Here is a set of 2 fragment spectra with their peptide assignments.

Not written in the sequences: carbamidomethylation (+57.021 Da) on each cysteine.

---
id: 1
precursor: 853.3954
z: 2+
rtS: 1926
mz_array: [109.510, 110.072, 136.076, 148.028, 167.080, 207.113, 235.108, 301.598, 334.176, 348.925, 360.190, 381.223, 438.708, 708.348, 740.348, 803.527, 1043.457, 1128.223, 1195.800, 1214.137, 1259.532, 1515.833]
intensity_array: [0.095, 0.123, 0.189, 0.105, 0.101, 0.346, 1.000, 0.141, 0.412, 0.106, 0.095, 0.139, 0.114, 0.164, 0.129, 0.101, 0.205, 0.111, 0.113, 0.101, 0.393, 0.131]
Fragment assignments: b2 at 235.108; b3 at 334.176; y11 at 1259.532; a2 at 207.113; y9 at 1043.457; immonium Y at 136.076; y3 at 381.223; y6 at 740.348; immonium H at 110.072
Sequences that fit: {"AYVITDTSDMNNPHK": "very likely"}
Modifications: none
Error: -0.9 ppm
Specificity: one end was not made by the enzyme
Order not shown by the fragments: A1-Y2, T5-D6, T7-D9, M10-N12, P13-K15

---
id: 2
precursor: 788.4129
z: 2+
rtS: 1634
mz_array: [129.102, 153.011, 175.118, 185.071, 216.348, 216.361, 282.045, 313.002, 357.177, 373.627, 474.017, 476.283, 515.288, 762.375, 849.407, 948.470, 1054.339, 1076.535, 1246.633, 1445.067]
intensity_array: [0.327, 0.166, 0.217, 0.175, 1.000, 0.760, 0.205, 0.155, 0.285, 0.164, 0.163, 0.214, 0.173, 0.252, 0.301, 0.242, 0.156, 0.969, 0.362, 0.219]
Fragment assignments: y11 at 1076.535; y13 at 1246.633; y8 at 849.407; internal-EAVG at 357.177; y7 at 762.375; y9 at 948.470; y1 at 175.118; y4 at 476.283
Sequences that fit: {"AKEAVGAVSGNDSLTR picked at isotope +1": "very likely"}
Modifications: none
Order not shown by the fragments: A1-E3, A4-V5, G6-A7, G10-D12, S13-T15

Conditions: Protease used: trypsin. Fragmentation: HCD; instrument: Q Exactive.